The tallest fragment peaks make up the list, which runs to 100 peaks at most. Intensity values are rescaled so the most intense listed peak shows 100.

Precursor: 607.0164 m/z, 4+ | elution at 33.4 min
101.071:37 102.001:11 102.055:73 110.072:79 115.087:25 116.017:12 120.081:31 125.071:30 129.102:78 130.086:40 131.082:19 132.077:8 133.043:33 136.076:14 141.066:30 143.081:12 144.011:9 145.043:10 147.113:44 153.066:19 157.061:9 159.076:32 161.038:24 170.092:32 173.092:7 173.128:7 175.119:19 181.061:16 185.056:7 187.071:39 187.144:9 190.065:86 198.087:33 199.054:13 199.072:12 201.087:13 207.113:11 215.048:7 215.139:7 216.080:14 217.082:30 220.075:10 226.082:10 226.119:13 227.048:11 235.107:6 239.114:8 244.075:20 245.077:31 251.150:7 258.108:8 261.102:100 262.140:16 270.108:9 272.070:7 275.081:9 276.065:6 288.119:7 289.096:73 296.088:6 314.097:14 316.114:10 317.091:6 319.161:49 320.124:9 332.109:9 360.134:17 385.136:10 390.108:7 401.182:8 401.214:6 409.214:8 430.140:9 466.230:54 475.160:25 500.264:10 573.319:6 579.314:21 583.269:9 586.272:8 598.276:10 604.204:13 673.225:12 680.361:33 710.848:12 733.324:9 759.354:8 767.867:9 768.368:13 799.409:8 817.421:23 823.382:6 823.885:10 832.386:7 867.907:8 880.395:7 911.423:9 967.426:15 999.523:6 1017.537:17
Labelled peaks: 102.055: Imm-E, 110.072: Imm-H, 115.087: internal AA-CO, 120.081: Imm-F, 129.102: y1-H2O, 130.086: y1-NH3, 131.082: internal SA-CO, 133.043: Imm-C(cam), 141.066: internal SA-H2O, 143.081: internal AA, 147.113: y1, 159.076: internal SA, 173.092: internal AE-CO, 187.071: internal AD, 187.144: internal TL-CO, 190.065: a1, 199.072: internal ES-H2O, 201.087: internal AE, 215.139: internal TL, 217.082: internal ES, 239.114: internal HT, 245.077: internal DE, 251.150: internal LH, 258.108: internal AAD, 261.102: a2, 262.140: y2, 270.108: internal ESA-H2O, 275.081: internal NC(+57.02), 276.065: internal C(+57.02)D, 288.119: internal ESA, 289.096: b2, 314.097: internal DES-H2O, 316.114: internal ADE, 319.161: y3, 320.124: internal FGD, 332.109: internal DES, 360.134: b3, 390.108: internal NC(+57.02)D, 409.214: y7++, 466.230: y4, 475.160: b4, 500.264: y9-H2O++, 573.319: y10++, 579.314: y5, 604.204: b5, 673.225: b6-H2O, 680.361: y6, 710.848: y12++, 759.354: y13-NH3++, 767.867: y13++, 768.368: y13++ 13C, 799.409: y7-H2O, 817.421: y7, 823.382: y14-H2O++, 823.885: y14-NH3++, 832.386: y14++, 867.907: y15++, 911.423: y16++, 967.426: y17-NH3++, 999.523: y9-H2O, 1017.537: y9
Proposed sequence: (+57.02)-C(+57.02)AADESAENC(+57.02)DKSLHTLFGDK
P(correct): 0.65

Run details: The sample was sourced from Equus caballus. Sample conditions: material: synovial fluid; extract: native (no depletion). Proteins were subjected to digestion with trypsin. Source instrument: Q Exactive.